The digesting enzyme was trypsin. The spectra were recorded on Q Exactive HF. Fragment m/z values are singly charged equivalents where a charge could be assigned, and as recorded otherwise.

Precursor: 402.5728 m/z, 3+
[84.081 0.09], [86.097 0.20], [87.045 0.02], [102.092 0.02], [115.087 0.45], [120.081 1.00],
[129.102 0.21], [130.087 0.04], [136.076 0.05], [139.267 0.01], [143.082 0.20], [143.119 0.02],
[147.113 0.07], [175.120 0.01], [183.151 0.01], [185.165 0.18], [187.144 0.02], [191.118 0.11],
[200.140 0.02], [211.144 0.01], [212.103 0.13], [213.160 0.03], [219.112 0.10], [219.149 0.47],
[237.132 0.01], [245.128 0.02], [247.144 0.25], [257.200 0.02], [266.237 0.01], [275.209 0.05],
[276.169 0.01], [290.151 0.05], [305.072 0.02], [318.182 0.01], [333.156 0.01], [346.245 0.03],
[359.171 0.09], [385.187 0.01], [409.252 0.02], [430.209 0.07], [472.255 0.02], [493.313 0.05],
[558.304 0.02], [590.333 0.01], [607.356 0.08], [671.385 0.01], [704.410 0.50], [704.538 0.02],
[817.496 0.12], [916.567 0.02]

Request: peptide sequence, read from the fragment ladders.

Taking the precursor at m/z 402.5728 with its charge of 3+, we get a neutral mass of 1204.697 Da.

y ions, from the C-terminus, starting at water plus a proton (19.018):
y1 147.113: +128.095 = K
y2 275.209: +128.096 = K
y3 346.245: +71.036 = A
y4 493.313: +147.068 = F
y5 607.356: +114.043 = N
y6 704.410: +97.054 = P
y7 817.496: +113.086 = L/I
y8 916.567: +99.071 = V
Delta mass, final y ion to intact peptide (MH+): 289.14 = a stretch of undetermined residues

Start at 1.007 (a proton) and follow the b series from the N-terminus:
b2 143.082: +142.075 = a mass that would fit A + A
b3 290.151: +147.069 = F

What the steps support is <142.075>FVLPNFAKK; they leave the rest open. I and L are not distinguished.

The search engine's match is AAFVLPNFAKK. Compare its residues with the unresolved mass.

- AA: calculated 142.074, observed 142.075
Total: 1204.697 Da calculated, 1204.697 Da from the precursor.

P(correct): 0.99
Assigned peaks: 84.081: imm K-NH3, 86.097: imm L/I, 115.087: a2, 120.081: imm F, 129.102: y1-H2O, 130.087: y1-NH3, 143.082: b2, 147.113: y1, 183.151: LP-CO internal, 185.165: VL-CO internal, 191.118: AF-CO internal, 200.140: AK internal, 211.144: LP internal, 212.103: PN internal, 213.160: VL internal, 219.112: AF internal, 219.149: FV-CO internal, 247.144: FV internal, 257.200: y2-H2O, 275.209: y2, 290.151: b3, 318.182: AFV internal, 333.156: NFA internal, 346.245: y3, 359.171: PNF internal, 409.252: y7++, 430.209: PNFA internal, 472.255: LPNF internal, 493.313: y4, 558.304: PNFAK internal, 590.333: y5-NH3, 607.356: y5, 704.410: y6, 817.496: y7, 916.567: y8